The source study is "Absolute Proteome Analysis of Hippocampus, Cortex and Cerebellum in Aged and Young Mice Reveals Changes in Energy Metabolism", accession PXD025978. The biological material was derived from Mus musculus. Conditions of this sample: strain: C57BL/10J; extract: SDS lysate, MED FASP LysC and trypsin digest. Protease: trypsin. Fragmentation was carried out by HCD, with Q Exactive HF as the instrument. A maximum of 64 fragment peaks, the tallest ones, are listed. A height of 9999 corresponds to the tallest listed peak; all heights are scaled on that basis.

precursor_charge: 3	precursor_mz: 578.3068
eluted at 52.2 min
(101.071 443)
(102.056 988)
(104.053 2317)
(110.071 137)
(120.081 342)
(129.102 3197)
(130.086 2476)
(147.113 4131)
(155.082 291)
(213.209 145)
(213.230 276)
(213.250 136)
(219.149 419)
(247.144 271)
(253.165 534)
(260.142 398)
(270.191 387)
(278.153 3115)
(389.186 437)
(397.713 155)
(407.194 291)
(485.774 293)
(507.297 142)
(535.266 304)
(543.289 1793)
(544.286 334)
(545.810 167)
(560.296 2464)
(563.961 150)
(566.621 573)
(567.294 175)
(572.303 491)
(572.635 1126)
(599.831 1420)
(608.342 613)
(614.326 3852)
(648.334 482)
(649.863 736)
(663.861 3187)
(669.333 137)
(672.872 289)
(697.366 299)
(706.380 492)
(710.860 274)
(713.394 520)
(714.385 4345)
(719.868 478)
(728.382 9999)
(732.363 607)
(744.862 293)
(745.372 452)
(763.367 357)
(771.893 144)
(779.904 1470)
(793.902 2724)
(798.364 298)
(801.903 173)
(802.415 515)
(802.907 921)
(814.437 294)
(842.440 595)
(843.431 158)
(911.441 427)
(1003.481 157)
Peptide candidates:
  LRGTADVTRDLQEMK [confident]
PTMs: none | Molecular formula: C71H125N23O25S | Error: +2.8 ppm | Bonds covered: 10 of 14 | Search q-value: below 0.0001 | Protein: Solute carrier family 2, facilitated glucose transporter member 1 (Slc2a1, P17809) | Taxon: Mus musculus | Precursor neutral mass: 1731.899 Da | Order taken from the database: L1-R2, G3-D6
Peak annotations: 147.113 -> y1; 278.153 -> y2; 407.194 -> y3; 648.334 -> y5; 763.367 -> y6; 560.296 -> y9^2+; 732.363 -> y13^2+; 270.191 -> b2; 614.326 -> b6; 713.394 -> b7; 814.437 -> b8; 485.774 -> b9^2+; 543.289 -> b10^2+; 599.831 -> b11^2+; 663.861 -> b12^2+; 728.382 -> b13^2+; 793.902 -> b14^2+; 129.102 -> y1-18; 130.086 -> y1-17; 260.142 -> y2-18; 389.186 -> y3-18; 1003.481 -> y8-17; 801.903 -> y14-17^2+; 253.165 -> b2-17; 719.868 -> b13-17^2+; 572.303 -> precursor-18^3+; 572.635 -> precursor-17^3+; 101.071 -> immonium Q; 102.056 -> immonium E; 104.053 -> immonium M